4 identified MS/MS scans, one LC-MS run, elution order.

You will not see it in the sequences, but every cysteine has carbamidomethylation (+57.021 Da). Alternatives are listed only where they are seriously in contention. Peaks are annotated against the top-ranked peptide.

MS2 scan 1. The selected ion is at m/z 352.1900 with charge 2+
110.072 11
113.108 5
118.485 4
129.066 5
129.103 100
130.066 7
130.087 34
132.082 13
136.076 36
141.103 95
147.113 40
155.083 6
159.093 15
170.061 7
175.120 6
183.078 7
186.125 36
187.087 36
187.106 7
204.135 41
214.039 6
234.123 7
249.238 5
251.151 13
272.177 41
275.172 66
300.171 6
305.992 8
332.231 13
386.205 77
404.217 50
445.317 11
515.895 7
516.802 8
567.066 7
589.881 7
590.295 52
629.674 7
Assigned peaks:
y1 +K	147.113
y2 +G	204.135
y3 +A	275.172
y4 +E	404.217
y5 +W	590.295
b2 +LW	300.171
y1-H2O	129.103
y1-NH3	130.087
y2-H2O	186.125
y2-NH3	187.106
y4-H2O	386.205
a2	272.177
internal AG	129.066
W immonium	159.093
Top candidate: LWEAGK (prob. 0.90)

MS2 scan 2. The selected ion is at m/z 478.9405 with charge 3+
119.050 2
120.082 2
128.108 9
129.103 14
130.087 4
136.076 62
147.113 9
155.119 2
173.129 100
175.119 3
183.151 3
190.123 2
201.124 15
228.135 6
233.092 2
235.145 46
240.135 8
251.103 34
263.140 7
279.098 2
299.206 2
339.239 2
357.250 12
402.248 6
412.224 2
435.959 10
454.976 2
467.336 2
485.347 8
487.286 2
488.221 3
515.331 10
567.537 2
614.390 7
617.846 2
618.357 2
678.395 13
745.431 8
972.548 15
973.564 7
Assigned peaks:
y1 +K	147.113
y3 +PI	357.250
y4 +K	485.347
y5 +E	614.390
y6 +M	745.431
y9 +GGL	972.548
y11²⁺ +YV	617.846
b2 +TV	201.124
y1-H2O	129.103
y1-NH3	130.087
y3-H2O	339.239
y4-H2O	467.336
a2	173.129
internal GGL	228.135
internal VY-CO	235.145
internal VY	263.140
Y immonium	136.076
Top candidate: TVYVGGLMEKPIK (prob. 0.99)

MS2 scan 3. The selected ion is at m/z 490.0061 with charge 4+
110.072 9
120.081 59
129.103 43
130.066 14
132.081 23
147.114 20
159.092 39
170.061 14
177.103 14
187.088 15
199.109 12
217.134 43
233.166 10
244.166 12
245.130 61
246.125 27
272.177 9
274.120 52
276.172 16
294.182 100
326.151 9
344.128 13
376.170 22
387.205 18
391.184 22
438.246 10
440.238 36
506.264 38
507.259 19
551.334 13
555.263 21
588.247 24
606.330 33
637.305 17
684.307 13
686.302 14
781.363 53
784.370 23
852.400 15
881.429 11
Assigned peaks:
y3 +HQR	440.238
y4 +D	555.263
y5 +E	684.307
y6 +P	781.363
y6²⁺	391.184
y7 +A	852.400
b4	507.259
b5 +V	606.330
b2-NH3	199.109
b4-H2O²⁺	245.130
internal ISW	387.205
H immonium	110.072
W immonium	159.092
Top candidate: KSYQVISWLAPEDHQR (prob. 0.90)

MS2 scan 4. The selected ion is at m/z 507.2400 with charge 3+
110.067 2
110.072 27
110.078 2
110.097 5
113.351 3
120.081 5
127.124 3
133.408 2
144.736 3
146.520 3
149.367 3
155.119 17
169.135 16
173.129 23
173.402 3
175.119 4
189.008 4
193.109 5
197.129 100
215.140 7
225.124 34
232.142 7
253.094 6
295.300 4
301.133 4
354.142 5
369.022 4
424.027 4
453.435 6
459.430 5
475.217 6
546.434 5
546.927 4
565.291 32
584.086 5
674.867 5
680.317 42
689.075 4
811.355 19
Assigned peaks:
y1 +R	175.119
y2 +G	232.142
y4 +FW	565.291
y5 +D	680.317
y6 +M	811.355
b2-H2O	225.124
a2	215.140
internal DH	253.094
internal TDH	354.142
H immonium	110.072
F immonium	120.081
Top candidate: [Acetyl]-SLLTDHMDFWGR (prob. 0.90)

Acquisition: The sample was sourced from Homo sapiens. Frag. method: HCD.